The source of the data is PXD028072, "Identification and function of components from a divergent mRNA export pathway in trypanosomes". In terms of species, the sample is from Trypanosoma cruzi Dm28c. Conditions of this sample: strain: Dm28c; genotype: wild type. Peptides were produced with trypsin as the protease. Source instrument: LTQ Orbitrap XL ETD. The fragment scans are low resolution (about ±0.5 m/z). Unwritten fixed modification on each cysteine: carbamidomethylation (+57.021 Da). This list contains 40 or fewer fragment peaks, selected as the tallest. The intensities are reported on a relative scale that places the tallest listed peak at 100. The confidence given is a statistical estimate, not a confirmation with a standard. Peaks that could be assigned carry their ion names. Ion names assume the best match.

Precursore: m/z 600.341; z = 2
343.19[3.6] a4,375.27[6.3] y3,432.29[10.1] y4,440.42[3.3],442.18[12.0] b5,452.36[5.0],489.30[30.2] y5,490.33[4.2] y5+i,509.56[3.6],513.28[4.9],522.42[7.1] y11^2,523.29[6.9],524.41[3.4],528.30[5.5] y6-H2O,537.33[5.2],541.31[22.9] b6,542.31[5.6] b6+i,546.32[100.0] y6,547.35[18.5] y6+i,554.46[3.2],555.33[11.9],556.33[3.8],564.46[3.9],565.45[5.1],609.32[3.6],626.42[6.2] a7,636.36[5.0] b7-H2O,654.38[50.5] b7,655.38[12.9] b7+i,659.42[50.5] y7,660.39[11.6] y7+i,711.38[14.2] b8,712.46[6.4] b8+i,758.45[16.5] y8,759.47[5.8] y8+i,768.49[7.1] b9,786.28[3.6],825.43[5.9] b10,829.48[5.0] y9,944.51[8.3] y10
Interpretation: GVVDAVLGGGSLR
Confidence: 99%
Other candidates: -
Mods: none
Formula: C51H90N16O17
Matched intensity: 87%
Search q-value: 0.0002
Species: Trypanosoma cruzi
Order not shown by the fragments: G1-V2, S11-R13